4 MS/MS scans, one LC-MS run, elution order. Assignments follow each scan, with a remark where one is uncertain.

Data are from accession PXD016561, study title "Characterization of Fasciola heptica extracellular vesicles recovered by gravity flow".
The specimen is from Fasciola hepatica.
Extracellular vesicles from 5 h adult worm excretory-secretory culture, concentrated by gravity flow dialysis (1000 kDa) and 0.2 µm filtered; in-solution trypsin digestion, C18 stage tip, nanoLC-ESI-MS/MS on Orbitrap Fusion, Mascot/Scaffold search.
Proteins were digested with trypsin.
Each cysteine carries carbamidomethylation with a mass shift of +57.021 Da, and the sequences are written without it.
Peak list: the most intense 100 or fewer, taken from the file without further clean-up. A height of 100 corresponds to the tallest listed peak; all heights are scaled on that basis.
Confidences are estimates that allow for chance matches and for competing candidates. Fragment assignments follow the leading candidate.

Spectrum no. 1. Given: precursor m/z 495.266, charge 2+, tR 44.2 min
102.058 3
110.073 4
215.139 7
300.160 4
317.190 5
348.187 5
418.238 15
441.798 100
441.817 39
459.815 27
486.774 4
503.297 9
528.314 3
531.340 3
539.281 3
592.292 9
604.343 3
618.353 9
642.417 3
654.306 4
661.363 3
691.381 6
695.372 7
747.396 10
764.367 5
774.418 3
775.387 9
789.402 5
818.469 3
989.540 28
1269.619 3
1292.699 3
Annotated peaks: 418.238 y4, 747.396 y7, 618.353 y6, 215.139 a2, 317.190 y3
First choice: ELESLTAAR (0.80)

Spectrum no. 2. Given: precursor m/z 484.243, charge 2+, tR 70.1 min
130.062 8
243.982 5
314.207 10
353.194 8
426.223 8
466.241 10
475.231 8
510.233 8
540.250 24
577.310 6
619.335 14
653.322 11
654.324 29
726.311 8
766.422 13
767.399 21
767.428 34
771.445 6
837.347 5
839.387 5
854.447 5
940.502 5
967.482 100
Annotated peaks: 967.482 prec, 654.324 y4, 767.399 y5, 475.231 prec-18^2+
First choice: EAIRYCR (0.60)

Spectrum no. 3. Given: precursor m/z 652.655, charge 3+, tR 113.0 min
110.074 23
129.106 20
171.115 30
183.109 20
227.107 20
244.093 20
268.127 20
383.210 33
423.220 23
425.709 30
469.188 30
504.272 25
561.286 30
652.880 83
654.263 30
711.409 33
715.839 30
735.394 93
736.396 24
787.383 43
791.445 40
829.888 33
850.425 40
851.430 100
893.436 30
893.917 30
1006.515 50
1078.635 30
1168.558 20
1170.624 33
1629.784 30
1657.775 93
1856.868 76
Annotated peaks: no assignments
First choice: not identified

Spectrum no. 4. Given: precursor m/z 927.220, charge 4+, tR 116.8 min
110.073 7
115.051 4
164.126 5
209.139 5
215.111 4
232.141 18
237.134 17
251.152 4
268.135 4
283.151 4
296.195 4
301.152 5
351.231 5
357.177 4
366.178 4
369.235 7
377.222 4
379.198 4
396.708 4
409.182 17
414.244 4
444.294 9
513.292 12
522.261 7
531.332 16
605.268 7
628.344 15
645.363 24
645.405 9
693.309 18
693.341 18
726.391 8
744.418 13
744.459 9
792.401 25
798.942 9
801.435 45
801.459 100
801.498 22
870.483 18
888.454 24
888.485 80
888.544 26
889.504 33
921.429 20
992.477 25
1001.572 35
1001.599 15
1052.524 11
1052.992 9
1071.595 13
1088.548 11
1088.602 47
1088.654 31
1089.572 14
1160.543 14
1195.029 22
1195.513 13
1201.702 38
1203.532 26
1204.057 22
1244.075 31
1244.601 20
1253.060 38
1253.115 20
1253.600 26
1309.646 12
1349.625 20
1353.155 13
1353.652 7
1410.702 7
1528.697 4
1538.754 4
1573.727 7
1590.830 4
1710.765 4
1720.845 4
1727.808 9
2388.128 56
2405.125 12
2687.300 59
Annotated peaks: no assignments
First choice: unassigned